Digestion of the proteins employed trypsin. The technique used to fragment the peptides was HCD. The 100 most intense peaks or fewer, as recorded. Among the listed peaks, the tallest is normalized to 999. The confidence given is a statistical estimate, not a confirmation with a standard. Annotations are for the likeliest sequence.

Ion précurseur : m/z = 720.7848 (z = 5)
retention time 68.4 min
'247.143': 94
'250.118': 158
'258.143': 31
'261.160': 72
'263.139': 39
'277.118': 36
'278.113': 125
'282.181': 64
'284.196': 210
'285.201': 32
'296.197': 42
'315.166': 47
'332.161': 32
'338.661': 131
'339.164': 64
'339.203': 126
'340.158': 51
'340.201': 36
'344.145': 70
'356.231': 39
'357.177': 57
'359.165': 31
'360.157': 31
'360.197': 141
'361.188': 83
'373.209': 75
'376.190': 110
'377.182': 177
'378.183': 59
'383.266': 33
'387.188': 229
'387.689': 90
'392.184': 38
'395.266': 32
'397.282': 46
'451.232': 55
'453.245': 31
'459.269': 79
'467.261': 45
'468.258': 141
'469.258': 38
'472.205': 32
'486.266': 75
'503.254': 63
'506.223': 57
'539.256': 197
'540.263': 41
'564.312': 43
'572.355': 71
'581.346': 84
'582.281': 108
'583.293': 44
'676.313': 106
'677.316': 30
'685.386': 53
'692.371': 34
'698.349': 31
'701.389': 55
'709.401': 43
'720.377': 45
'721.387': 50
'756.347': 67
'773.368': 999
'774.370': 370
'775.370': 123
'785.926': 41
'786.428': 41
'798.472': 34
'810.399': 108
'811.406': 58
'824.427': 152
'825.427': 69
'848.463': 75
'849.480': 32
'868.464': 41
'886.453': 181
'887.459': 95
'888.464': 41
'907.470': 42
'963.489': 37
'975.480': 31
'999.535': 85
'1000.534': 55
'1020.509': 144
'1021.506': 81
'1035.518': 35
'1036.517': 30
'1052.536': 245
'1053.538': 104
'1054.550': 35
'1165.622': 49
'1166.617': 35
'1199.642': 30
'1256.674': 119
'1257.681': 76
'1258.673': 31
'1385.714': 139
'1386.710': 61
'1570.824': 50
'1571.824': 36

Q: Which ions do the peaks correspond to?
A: 376.190 [y3] | 539.256 [y4] | 676.313 [y5] | 338.661 [y5(2+)] | 773.368 [y6] | 387.188 [y6(2+)] | 886.453 [y7] | 999.535 [y8] | 1199.642 [y10] | 1256.674 [y11] | 1385.714 [y12] | 1570.824 [y13] | 785.926 [y13(2+)] | 692.371 [y17(3+)] | 340.201 [b3] | 468.258 [b4] | 581.346 [b5] | 709.401 [b6] | 824.427 [b7] | 1052.536 [b9] | 1165.622 [b10] | 359.165 [y3-NH3] | 756.347 [y6-NH3] | 451.232 [b4-NH3] | 564.312 [b5-NH3] | 1035.518 [b9-NH3] | 247.143 [int(FV)] | 250.118 [int(NY-CO)] | 258.143 [int(GSL)] | 261.160 [int(IF)] | 263.139 [int(YV)] | 278.113 [int(NY)] | 315.166 [int(K[Carbamidomethyl]E)] | 339.203 [int(PQL)] | 344.145 [int(DLD)] | 357.177 [int(LQD)] | 361.188 [int(FVN)] | 377.182 [int(VNY)] | 392.184 [int(YVE)] | 453.245 [int(NPQL)] | 467.261 [int(PQLQ)] | 472.205 [int(QDLD)] | 506.223 [int(NYVE)] | 339.164 [y5(2+) 13C] | 378.183 [int(VNY) 13C] | 387.689 [y6(2+) 13C] | 469.258 [b4 13C] | 540.263 [y4 13C] | 677.316 [y5 13C] | 774.370 [y6 13C] | 775.370 [y6 13C2] | 786.428 [y13(2+) 13C] | 825.427 [b7 13C] | 887.459 [y7 13C] | 888.464 [y7 13C2] | 1000.534 [y8 13C] | 1036.517 [b9-NH3 13C] | 1053.538 [b9 13C] | 1054.550 [b9 13C2] | 1166.617 [b10 13C] | 1257.681 [y11 13C] | 1386.710 [y12 13C] | 1571.824 [y13 13C]

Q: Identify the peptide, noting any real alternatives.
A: KNPQLQDLDIFVNYVEIK[Carbamidomethyl]EGSLLLPHYNSR, 90%

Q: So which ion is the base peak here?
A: m/z 773.368 is identified as y6, representing the last 6 residues (PHYNSR), charge 1+.

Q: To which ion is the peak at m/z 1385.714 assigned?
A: The ion at m/z 1385.714 is y12, corresponding to the last 12 residues (EGSLLLPHYNSR), charge 1+.

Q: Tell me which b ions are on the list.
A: b3, b4, b5, b6, b7, b9 and b10.